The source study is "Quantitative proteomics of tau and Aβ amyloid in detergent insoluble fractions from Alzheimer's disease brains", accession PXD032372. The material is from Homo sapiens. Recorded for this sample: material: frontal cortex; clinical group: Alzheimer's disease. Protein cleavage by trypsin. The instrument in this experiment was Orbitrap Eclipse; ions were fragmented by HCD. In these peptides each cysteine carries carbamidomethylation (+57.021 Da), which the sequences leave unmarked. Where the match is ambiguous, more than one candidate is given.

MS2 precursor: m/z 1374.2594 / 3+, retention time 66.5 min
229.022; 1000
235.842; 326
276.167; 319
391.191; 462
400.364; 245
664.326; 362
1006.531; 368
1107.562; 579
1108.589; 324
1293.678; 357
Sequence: TESVSEASTRPEGESDLECADSSCNESVTTQLSSVDTR
P(correct): 60%
Not ruled out: other - 40%
Measured neutral mass: 4119.756 Da
Assignments:
229.022; 1000 [?]
235.842; 326 [?]
276.167; 319 [y2]
391.191; 462 [y3]
400.364; 245 [?]
664.326; 362 [y6]
1006.531; 368 [y9]
1107.562; 579 [y10]
1108.589; 324 [?]
1293.678; 357 [y12]